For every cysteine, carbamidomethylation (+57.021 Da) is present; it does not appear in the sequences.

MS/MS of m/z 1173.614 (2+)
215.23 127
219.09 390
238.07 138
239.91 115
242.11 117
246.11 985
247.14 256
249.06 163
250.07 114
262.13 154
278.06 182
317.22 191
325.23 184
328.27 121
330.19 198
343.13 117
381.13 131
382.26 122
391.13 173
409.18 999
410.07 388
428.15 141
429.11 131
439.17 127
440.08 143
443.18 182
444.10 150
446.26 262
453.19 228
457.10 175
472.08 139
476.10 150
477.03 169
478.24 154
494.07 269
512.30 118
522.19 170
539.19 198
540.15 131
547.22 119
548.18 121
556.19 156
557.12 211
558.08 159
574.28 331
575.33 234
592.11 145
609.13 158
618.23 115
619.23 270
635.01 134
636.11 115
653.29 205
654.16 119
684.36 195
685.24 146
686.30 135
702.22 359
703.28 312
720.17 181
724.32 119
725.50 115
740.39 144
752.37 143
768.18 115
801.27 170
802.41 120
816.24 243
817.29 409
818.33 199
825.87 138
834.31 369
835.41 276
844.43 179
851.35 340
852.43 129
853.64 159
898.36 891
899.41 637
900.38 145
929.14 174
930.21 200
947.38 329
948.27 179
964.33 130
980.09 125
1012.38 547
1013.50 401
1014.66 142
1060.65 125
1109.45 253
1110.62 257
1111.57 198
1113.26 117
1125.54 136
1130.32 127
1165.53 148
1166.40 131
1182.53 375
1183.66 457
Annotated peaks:
y3 +AVK: 317.22
y4 +E: 446.26
y5 +Q: 574.28
y6 +Q: 702.22
y7 +V: 801.27
y8 +P: 898.36
y9 +N: 1012.38
y10 +L: 1125.54
y11 +G: 1182.53
b3 +MNY: 409.18
b4 +I: 522.19
b5 +S: 609.13
b7 +NQ: 851.35
b8 +L: 964.33
y6-H2O: 684.36
b3-H2O: 391.13
b7-NH3: 834.31
b8-NH3: 947.38
a3: 381.13
y2 or b2: 246.11
b5-NH3 or y11++: 592.11
b3 13C: 410.07
b7 13C: 852.43
y8 13C: 899.41
b8-NH3 13C: 948.27
y9 13C: 1013.50
Shortlist:
- MNYISNQLLSGLNPVQQEAVK [very strong, 99%]
Monoisotopic mass: 2345.2049 Da
Intensity explained: 42%
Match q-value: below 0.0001
Protein's organism: Bacillus subtilis
Measured neutral mass: 2345.213 Da
Residues whose order the peaks leave open: M1-Y3, N6-Q7, L9-S10, A19-K21

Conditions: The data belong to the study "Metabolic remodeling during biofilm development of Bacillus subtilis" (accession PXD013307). The material is from Bacillus subtilis subsp. subtilis NCIB 3610 = ATCC 6051 = DSM 10. The sample: strain: NCIB 3610; material: pellicle biofilm cells; time: 32 h. Digest: trypsin. Fragmentation type: HCD. Fragments were measured at unit resolution, so match them within 0.5 m/z.